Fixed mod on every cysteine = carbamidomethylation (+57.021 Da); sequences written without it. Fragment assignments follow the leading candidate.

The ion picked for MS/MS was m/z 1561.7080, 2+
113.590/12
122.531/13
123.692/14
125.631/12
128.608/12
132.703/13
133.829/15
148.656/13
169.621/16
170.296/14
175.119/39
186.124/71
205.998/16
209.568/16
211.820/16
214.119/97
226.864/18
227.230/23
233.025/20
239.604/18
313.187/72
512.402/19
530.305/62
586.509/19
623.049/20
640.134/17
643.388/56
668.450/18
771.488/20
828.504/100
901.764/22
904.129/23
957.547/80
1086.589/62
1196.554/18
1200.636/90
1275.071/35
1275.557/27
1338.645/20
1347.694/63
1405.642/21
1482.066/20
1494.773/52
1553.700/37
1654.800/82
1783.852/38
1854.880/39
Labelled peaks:
m/z 175.119: y1
m/z 530.305: y4
m/z 643.388: y5
m/z 771.488: y6
m/z 828.504: y7
m/z 957.547: y8
m/z 1086.589: y9
m/z 1200.636: y10
m/z 1347.694: y11
m/z 1494.773: y12
m/z 1654.800: y13
m/z 1783.852: y14
m/z 1854.880: y15
m/z 214.119: b2
m/z 313.187: b3
m/z 186.124: a2
Putative peptide: NVVFDGETYNEAECFFNEEGKLNQLR [near certain]
Modifications: only the fixed ones; Chemical formula: C136H200N36O47S; Calculated monoisotopic mass: 3121.4087 Da; Precursor error: -2.3 ppm; Share of listed intensity explained: 64%; Bond coverage: 15 of 25; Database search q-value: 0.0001

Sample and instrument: The biological source of the sample is Prevotella intermedia ATCC 25611 = DSM 20706. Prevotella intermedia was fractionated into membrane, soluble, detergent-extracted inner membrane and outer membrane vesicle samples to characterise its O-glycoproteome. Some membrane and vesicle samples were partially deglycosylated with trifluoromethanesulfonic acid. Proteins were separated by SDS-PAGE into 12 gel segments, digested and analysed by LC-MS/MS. Conditions of this sample: strain: ATCC 25611. Proteins were proteolysed with trypsin. Note that the instrument was Orbitrap Fusion Lumos.